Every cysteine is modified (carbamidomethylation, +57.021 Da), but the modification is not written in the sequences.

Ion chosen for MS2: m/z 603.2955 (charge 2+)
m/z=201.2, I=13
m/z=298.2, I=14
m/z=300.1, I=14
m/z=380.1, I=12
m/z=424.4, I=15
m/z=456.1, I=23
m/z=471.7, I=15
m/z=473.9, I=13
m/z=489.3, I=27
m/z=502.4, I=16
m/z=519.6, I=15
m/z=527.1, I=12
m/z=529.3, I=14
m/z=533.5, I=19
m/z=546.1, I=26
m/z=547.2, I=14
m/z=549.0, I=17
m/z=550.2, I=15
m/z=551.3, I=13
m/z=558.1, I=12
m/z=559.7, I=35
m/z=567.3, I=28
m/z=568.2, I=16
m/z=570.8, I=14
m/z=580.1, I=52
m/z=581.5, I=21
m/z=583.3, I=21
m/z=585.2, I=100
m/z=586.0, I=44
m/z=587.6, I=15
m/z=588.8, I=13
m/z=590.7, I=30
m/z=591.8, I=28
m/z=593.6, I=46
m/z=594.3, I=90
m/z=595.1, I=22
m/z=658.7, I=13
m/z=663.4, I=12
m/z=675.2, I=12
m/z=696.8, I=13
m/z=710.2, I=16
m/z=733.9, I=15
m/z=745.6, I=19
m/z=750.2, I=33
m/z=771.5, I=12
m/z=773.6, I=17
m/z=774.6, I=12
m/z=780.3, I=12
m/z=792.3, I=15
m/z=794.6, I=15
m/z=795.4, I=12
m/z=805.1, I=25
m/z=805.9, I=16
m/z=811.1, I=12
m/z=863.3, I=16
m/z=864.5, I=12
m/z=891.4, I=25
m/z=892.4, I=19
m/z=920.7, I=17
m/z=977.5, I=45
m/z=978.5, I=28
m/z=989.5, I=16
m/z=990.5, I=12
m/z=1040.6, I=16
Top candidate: DLGGLDDTIMR (strong, 95%)
Molecular formula: C49H84N14O19S | Calculated monoisotopic mass: 1204.5758 Da | Backbone bonds with an ion: 3 of 10 | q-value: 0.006 | Measured neutral mass: 1204.576 Da | Residues the ladder does not order: D1-L2, D6-R11
Marked peaks:
  201.2 a2
  456.1 b5
  489.3 y9^2+
  594.3 precursor-H2O^2+
  750.2 y6
  863.3 y7
  977.5 y9
  978.5 y9 isotope

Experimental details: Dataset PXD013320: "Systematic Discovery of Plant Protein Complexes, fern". This sample is of Ceratopteris richardii origin. Conditions of this sample: run type: fraction series; material: frond extract; extract: native extract, size exclusion chromatography. For digestion, trypsin was used. Mass spectrometer: Orbitrap Fusion. Expect fragment mass errors of up to 0.5 m/z.